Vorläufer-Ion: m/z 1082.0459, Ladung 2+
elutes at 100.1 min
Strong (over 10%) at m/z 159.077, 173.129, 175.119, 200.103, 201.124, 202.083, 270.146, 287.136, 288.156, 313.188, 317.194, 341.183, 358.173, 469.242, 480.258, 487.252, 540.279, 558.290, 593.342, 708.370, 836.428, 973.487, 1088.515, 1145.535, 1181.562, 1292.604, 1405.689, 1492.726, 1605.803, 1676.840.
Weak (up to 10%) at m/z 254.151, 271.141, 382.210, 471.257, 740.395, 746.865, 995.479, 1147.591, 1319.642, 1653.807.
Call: SLSAQALSIFGDHQDIYAAR
Confidence in the match: very strong
Molecular formula: C95H147N27O31; Theoretical neutral mass: 2162.0756 Da; Error: +0.7 ppm; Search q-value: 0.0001; Source protein: Pyruvate:ferredoxin (Flavodoxin) oxidoreductase (nifJ, A0A3P1VZP4); Protein positions: 115-134; Observed mass: 2162.077 Da; Order not fixed by the main ion series: S1-L2, A4-Q5
Identified fragments:
* 175.12 = y1
* 317.19 = y3
* 480.26 = y4
* 593.34 = y5
* 708.37 = y6
* 836.43 = y7
* 973.49 = y8
* 1088.52 = y9
* 1145.54 = y10
* 1292.60 = y11
* 1405.69 = y12
* 1492.73 = y13
* 746.87 = y13^2+
* 1605.80 = y14
* 1676.84 = y15
* 201.12 = b2
* 288.16 = b3
* 487.25 = b5
* 558.29 = b6
* 270.15 = b3-H2O
* 341.18 = b4-H2O
* 469.24 = b5-H2O
* 540.28 = b6-H2O
* 740.40 = b8-H2O
* 173.13 = a2
* 159.08 = int. SA
* 200.10 = int. AQ
* 271.14 = int. AQA
* 287.14 = int. SAQ
* 313.19 = int. QAL
* 358.17 = int. SAQA

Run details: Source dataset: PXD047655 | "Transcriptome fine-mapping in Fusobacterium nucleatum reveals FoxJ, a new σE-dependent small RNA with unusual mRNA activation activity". Taxonomy: Fusobacterium nucleatum subsp. nucleatum ATCC 23726. Sample conditions: strain: ATCC 23726; material: cells; genome: NZ_CP028109.1. Protease used: trypsin. The instrument was Orbitrap Fusion, and the fragmentation method was HCD.